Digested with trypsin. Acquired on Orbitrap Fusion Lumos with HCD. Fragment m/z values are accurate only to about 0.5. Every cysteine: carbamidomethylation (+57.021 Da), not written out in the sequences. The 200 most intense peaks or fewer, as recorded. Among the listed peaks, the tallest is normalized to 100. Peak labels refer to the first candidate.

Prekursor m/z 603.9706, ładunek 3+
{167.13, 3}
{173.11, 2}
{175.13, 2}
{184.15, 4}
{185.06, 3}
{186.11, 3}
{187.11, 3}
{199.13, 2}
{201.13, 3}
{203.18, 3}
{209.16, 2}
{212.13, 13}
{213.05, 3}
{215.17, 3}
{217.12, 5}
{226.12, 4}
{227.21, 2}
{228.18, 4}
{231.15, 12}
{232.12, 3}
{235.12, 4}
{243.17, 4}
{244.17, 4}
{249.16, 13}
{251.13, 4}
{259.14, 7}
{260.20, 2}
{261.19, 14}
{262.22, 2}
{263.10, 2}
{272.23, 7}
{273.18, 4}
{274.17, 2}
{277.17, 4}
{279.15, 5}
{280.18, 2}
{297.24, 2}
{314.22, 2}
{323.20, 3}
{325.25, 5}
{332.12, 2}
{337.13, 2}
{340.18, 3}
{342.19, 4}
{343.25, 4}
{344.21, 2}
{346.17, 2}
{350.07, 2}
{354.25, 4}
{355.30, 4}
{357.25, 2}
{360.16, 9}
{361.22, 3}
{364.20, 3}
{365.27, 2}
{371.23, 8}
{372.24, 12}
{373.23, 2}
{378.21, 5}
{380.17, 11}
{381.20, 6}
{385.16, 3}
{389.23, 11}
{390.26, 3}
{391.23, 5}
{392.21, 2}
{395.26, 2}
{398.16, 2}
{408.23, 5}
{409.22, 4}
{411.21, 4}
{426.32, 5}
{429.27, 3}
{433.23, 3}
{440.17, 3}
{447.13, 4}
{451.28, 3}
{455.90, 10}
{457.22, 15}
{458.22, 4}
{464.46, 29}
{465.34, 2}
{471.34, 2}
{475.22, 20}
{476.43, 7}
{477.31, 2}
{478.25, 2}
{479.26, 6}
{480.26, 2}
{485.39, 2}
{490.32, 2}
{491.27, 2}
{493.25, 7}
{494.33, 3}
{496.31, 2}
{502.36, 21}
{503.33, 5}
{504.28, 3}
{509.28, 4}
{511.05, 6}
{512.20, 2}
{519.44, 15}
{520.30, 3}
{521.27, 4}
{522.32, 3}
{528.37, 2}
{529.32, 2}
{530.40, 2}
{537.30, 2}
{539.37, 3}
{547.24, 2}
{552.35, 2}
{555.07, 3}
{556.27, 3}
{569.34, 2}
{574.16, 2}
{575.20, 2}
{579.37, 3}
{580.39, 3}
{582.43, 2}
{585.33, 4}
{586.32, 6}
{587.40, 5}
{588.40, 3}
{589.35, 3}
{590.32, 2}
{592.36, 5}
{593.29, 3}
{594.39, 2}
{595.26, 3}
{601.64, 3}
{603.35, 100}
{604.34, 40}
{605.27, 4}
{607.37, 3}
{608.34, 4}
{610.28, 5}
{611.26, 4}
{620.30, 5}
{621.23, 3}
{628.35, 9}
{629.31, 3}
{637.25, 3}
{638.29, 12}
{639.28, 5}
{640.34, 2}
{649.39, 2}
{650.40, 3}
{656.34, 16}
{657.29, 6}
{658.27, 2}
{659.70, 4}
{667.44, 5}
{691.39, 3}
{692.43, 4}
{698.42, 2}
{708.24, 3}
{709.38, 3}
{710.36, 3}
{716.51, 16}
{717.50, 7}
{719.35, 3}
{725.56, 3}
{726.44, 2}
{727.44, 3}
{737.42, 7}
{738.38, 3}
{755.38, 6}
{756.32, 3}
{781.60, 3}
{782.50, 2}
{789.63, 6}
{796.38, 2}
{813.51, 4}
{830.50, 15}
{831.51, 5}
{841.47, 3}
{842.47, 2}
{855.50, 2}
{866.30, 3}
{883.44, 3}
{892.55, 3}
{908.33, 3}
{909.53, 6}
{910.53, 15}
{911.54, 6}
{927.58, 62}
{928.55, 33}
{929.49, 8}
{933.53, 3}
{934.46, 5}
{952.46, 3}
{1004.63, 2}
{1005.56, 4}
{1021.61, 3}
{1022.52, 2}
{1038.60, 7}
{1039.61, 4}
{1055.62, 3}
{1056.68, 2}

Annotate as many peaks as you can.
a2	249.16
b2-18	259.14
y2	261.19
b2	277.17
b3-18	360.16
b3-18 isotope	361.22
y3-18	371.23
y3-17	372.24
y3-17 isotope	373.23
b3	378.21
y3	389.23
y3 isotope	390.26
y8^2+	464.46
b4-18	475.22
b4	493.25
b4 isotope	494.33
y4	502.36
y4 isotope	503.33
y9-18^2+	519.44
y5-17	586.32
a5	628.35
b5-18	638.29
b5-18 isotope	639.28
b5	656.34
b5 isotope	657.29
y6	716.51
y6 isotope	717.50
b6-18	737.42
b6-18 isotope	738.38
b6	755.38
b6 isotope	756.32
y7	830.50
y7 isotope	831.51
b7	883.44
y8-18	909.53
y8-17	910.53
y8-17 isotope	911.54
y8	927.58
y8 isotope	928.55
y9-17	1038.60
y9-17 isotope	1039.61
y9	1055.62
y9 isotope	1056.68

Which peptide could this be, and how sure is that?
EFTDYVQPNLTLQNK (99%)

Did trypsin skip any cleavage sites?
Zero missed sites.

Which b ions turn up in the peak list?
b2, b3, b4, b5, b6 and b7.